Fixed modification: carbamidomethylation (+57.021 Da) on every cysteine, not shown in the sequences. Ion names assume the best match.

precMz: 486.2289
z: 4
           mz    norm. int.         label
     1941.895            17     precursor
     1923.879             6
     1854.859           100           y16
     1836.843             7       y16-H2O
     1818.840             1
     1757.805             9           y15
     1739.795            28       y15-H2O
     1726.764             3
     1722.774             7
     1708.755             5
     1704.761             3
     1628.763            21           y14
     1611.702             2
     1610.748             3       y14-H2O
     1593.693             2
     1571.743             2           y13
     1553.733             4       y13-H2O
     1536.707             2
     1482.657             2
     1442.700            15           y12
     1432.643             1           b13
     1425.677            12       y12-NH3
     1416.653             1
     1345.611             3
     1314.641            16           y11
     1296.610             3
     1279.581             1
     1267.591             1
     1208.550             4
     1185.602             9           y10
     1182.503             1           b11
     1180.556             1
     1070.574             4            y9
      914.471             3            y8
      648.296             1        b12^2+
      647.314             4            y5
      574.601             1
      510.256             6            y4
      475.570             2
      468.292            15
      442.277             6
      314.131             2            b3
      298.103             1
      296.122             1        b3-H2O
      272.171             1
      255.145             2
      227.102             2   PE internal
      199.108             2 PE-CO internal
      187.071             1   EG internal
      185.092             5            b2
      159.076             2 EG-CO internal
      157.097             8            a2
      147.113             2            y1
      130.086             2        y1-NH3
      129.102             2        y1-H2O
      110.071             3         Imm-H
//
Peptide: SPEGEQEDRPGLHAYEK
Probability correct: 99%
Explained intensity: 79%; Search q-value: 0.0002; From protein: Lymphocyte-specific protein 1 (LSP1, P33241); Organism: Homo sapiens; Measured neutral mass: 1940.886 Da

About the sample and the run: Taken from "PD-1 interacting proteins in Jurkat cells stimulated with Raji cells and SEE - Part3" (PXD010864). The material is from Homo sapiens. Affinity purification-mass spectrometry of Twin-Strep-tagged PD-1 expressed in Jurkat T cells to define the PD-1 interactome after contact with Raji B cells, with or without PD-L1 and the superantigen SEE. Cells were lysed before or 2 and 5 min after contact, with untagged PD-1 Jurkat cells as specificity controls, in three biological replicates. The runs here are peak lists from data-dependent runs used for spectral library building. Sample details: strain: Jurkat T cells with Raji B cells; material: cell lysate; extract: Strep-Tactin affinity purification of PD-1 complexes. The sample was digested using trypsin. Spectra were acquired on Orbitrap Fusion Lumos. Multiply charged fragments may be listed at their singly charged m/z, since the data were charge-deconvoluted.